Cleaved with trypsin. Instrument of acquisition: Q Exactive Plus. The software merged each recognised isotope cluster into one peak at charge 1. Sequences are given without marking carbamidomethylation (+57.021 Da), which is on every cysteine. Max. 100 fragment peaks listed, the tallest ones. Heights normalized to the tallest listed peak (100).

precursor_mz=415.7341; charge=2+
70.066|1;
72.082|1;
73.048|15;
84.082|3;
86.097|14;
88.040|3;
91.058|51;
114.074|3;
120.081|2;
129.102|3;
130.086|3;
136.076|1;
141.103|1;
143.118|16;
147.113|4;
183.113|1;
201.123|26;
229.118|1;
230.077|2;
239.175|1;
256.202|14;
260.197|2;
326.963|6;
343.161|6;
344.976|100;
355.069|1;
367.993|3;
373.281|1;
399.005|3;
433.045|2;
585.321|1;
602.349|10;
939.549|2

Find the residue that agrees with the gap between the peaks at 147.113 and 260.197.
That is a gap of 113.084, so it matches leucine or isoleucine (L/I) (residue mass 113.084).

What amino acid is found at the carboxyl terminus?
Lysine (K)

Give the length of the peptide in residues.
A total of 7 residues.

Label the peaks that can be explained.
147.113 [y1], 260.197 [y2], 373.281 [y3], 602.349 [y5], 229.118 [b2], 343.161 [b3], 129.102 [y1-H2O], 130.086 [y1-NH3], 585.321 [y5-NH3], 88.040 [a1], 201.123 [a2], 84.082 [Imm-K-NH3], 86.097 [Imm-L/I]

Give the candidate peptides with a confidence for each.
DINDLIK [0.99]

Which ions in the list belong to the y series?
y1, y2, y3 and y5.